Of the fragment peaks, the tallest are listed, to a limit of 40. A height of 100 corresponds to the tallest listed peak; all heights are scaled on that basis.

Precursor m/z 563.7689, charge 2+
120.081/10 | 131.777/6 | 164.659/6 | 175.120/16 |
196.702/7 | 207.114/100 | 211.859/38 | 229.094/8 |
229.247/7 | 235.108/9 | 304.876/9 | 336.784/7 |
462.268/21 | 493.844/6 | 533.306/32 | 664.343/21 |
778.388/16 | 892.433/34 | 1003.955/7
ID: SFNNMASSLR
Estimated confidence: 99%
Molecular formula: C46H75N15O16S; Calculated monoisotopic mass: 1125.5237 Da; Error: -0.4 ppm; Share of listed intensity explained: 74%; Backbone bonds with an ion: 6 of 9; Order not shown by the fragments: S1-F2, S7-L9
Peaks accounted for: 120.081 is immonium F; 175.120 is y_1; 207.114 is a_2; 229.094 is internal NN; 235.108 is b_2; 462.268 is y_4; 533.306 is y_5; 664.343 is y_6; 778.388 is y_7; 892.433 is y_8

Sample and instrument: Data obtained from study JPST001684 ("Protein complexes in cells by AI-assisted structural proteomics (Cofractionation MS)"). The sample under study is from Bacillus subtilis subsp. subtilis str. 168. Experimental condition: strain: 168. Proteolytic enzyme: trypsin. The instrument was Q Exactive.